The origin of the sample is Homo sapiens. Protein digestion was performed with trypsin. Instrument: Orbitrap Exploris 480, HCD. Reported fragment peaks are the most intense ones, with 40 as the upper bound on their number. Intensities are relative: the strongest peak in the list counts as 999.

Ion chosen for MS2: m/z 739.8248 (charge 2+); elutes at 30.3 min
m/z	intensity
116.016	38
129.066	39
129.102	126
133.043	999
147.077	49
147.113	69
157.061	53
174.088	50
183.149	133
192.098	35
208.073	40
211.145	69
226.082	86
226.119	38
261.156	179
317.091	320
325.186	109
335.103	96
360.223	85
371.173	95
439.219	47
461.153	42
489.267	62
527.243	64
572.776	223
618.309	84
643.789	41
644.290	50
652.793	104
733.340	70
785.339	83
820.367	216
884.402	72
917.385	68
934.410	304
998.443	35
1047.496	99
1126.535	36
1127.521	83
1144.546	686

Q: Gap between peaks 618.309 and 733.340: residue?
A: The distance between the peaks is 115.031, which fits the residue mass of aspartate (D), 115.027.

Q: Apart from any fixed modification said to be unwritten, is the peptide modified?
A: Yes - carbamidomethylation on C3.

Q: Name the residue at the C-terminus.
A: Residue: lysine (K).

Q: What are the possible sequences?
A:
- SSC(cam)PLNSDEEVNK | 99%

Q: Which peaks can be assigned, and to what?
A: [(147.11, "y_1"), (261.16, "y_2"), (360.22, "y_3"), (489.27, "y_4"), (618.31, "y_5"), (733.34, "y_6"), (820.37, "y_7"), (934.41, "y_8"), (1047.50, "y_9"), (1144.55, "y_10"), (572.78, "y_10^2"), (652.79, "y_11^2"), (335.10, "b_3"), (129.10, "y_1-H2O"), (917.39, "y_8-NH3"), (1126.54, "y_10-H2O"), (1127.52, "y_10-NH3"), (643.79, "y_11-H2O^2"), (157.06, "b_2-H2O"), (317.09, "b_3-H2O"), (147.08, "a_2"), (183.15, "internal-PL-CO"), (211.15, "internal-PL"), (325.19, "internal-PLN"), (371.17, "internal-C(cam)PL"), (461.15, "internal-SDEE"), (527.24, "internal-PLNSD"), (133.04, "immonium C(cam)"), (644.29, "y_11-H2O^2 isotope")]

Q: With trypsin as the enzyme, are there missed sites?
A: None.

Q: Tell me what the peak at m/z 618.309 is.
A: The ion y_5 gives the peak at m/z 618.309; it corresponds to the last 5 residues (EEVNK), charge 1+.

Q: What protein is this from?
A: Ester hydrolase C11orf54 (C11orf54, Q9H0W9), residues 224 to 236.